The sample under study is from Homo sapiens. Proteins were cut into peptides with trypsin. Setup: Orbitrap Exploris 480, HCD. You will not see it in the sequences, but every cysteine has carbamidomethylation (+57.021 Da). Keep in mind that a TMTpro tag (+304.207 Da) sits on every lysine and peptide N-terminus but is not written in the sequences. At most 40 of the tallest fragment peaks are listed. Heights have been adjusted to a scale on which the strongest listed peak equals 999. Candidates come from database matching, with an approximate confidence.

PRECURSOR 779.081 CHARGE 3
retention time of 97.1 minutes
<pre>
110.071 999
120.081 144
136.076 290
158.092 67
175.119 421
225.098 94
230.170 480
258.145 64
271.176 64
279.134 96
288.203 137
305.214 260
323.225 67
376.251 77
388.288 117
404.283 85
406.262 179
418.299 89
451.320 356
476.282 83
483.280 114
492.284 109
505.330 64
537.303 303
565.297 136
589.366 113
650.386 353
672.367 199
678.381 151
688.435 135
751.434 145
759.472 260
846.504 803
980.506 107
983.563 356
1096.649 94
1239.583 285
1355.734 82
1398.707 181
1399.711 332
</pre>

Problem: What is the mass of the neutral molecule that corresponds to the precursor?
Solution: That works out to 2334.221 Da: (m/z − 1.00728) × 3.

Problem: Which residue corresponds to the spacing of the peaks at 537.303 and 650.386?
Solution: The difference is 113.083, which corresponds to leucine or isoleucine (L/I), residue mass 113.084.

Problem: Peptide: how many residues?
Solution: It has 19 residues.

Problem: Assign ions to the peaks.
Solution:
y1	175.119
y2	288.203
y4	476.282
y5	589.366
y6	688.435
y7	759.472
y8	846.504
y9	983.563
y9^2	492.284
y10	1096.649
y13	1355.734
b1	406.262
b2	537.303
b3	650.386
b4	751.434
b6	980.506
b9	1239.583
y1-NH3	158.092
y2-NH3	271.176
y9-H2O^2	483.280
int HS	225.098
int SAV	258.145
immonium H	110.071
tag ion	305.214

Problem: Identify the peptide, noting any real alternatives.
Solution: TMLTNDGSDIHSAVLSTIR
Match confidence: confident

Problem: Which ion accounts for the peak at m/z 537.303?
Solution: What appears at m/z 537.303 is b2, namely the first 2 residues (TM), charge 1+.

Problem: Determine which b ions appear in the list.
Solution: b1, b2, b3, b4, b6 and b9.